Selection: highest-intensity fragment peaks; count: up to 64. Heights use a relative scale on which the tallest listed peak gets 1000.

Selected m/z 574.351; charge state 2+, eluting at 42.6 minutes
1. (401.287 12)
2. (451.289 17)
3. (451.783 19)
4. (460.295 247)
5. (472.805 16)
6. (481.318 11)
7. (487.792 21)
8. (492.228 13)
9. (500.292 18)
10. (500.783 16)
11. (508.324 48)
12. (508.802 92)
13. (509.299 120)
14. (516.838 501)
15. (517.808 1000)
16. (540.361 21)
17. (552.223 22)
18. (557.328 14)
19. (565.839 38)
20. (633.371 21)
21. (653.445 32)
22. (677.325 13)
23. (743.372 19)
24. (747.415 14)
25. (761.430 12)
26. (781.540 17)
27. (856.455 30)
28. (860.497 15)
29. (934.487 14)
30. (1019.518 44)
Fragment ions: y3 +IRI at 401.287, y7++ at 481.318, y8++ +A at 516.838, b6 at 747.415, b7 +I at 860.497, b8++ +R at 508.802, y4-NH3 at 540.361, y5-NH3 at 653.445, y6-NH3 at 781.540, y7-NH3++ at 472.805, y8-NH3++ at 508.324, b8-NH3++ at 500.292, precursor-NH3++ at 565.839
Best match: DAYKIRIRI
Confidence: firm
Modifications: none
Matched intensity: 34%
Bond coverage: 5 of 8
Protein: GTP-binding protein Rit1 (RIT1, Q92963)
Location: 56-64

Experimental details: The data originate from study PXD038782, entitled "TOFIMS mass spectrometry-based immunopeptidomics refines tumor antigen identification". The biological source of the sample is Homo sapiens. The sample: extract: HLA ligand immunoaffinity purification; method: Orbitrap Fusion Lumos DDA. The samples were not digested with a protease. Fragmented by CID.